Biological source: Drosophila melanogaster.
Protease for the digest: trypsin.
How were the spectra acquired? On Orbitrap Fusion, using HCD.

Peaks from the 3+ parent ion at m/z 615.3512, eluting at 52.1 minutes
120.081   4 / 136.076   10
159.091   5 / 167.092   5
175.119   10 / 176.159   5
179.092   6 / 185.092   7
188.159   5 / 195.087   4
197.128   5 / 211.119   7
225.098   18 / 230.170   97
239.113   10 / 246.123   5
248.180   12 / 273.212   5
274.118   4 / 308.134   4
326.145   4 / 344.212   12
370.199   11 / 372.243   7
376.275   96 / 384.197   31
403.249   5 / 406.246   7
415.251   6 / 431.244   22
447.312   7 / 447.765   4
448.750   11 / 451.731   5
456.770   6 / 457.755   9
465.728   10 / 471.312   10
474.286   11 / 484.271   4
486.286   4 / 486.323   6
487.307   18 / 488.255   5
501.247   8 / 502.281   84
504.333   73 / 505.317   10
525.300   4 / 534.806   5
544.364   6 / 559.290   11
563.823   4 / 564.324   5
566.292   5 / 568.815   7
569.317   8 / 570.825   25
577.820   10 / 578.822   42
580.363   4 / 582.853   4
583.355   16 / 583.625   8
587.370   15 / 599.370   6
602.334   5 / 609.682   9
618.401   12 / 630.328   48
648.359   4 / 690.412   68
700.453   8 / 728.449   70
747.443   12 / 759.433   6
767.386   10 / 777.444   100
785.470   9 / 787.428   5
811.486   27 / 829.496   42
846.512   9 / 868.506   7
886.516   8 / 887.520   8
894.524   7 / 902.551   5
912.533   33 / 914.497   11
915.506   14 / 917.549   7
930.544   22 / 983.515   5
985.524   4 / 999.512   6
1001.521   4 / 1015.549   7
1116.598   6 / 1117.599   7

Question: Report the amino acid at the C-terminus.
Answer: That is lysine (K).

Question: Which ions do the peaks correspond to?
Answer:
777.444  y4
230.170  cleaved tag
376.275  y1
502.281  b3
504.333  y2
728.449  b5
690.412  y3
829.496  b6
912.533  b7-H2O
811.486  b6-H2O
431.244  b2
930.544  b7
487.307  y2-NH3
225.098  int HS
344.212  b1
448.750  y5-H2O²⁺
914.497  y5
474.286  a3
239.113  int TH
577.820  b9²⁺
457.755  y5²⁺
700.453  a5
569.317  b9-H2O²⁺ iso1
1117.599  y7 iso1
568.815  b9-H2O²⁺
211.119  int TH-CO
1015.549  y6
486.323  y2-H2O
1116.598  y7
759.433  y4-H2O
403.249  a2
246.123  int SW-CO
902.551  a7
159.091  W immonium
326.145  int THS
308.134  int THS-H2O
525.300  b8-H2O²⁺
274.118  int SW
484.271  b3-H2O

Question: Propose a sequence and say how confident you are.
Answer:
1. [TMT6plex]-NSALITTHSWQK[TMT6plex] (confidence 0.99)
Likely interfering peptide: [TMT6plex]-EEAAHYAVELEK[TMT6plex] [z=3] - b2 488.255, y2 505.317, b3 559.290, y3 618.401, b4 630.328, y4 747.443, b5 767.386, y5 846.512, y6 917.549